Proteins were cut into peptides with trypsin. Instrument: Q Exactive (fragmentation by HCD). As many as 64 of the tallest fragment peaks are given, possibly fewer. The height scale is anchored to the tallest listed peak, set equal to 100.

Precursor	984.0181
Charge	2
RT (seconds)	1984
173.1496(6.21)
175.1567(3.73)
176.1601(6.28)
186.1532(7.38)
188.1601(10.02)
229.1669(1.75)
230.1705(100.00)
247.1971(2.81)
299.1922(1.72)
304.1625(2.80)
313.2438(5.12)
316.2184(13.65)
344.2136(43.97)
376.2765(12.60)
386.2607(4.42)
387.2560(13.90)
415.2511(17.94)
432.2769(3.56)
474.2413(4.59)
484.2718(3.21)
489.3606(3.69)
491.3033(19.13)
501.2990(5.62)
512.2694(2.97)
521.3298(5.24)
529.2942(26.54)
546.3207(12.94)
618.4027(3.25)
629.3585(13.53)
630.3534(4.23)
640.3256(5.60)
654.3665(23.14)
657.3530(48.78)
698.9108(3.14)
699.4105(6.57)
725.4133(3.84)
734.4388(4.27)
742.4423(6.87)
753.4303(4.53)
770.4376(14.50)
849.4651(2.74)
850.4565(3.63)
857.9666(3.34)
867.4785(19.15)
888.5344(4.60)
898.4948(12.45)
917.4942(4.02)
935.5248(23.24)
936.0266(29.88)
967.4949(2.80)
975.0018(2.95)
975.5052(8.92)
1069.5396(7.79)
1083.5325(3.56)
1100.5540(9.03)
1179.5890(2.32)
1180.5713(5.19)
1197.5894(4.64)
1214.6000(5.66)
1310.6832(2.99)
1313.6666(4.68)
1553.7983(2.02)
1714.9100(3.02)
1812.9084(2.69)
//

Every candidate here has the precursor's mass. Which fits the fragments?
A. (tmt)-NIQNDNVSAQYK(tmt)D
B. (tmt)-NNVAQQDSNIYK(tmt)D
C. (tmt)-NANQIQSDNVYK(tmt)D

C = (tmt)-NANQIQSDNVYK(tmt)D. Matching the b and y ions to the spectrum gives 6 for A, 6 for B and 17 for C.

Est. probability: 0.99
Peak labels: {"230.1705": "cleaved tag", "316.2184": "a1", "344.2136": "b1", "387.2560": "a2", "415.2511": "b2", "491.3033": "y2", "501.2990": "a3", "512.2694": "b3-NH3", "521.3298": "internal YK(tmt)", "529.2942": "b3", "629.3585": "a4", "640.3256": "b4-NH3", "654.3665": "y3", "657.3530": "b4", "734.4388": "internal NVYK(tmt)", "742.4423": "a5", "753.4303": "y4", "770.4376": "b5", "849.4651": "y5-H2O", "850.4565": "y5-NH3", "867.4785": "y5", "898.4948": "b6", "917.4942": "b12++", "975.5052": "p-NH3++", "1069.5396": "y7", "1083.5325": "b8-NH3", "1100.5540": "b8", "1179.5890": "y8-H2O", "1180.5713": "y8-NH3", "1197.5894": "y8", "1214.6000": "b9", "1310.6832": "y9", "1313.6666": "b10"}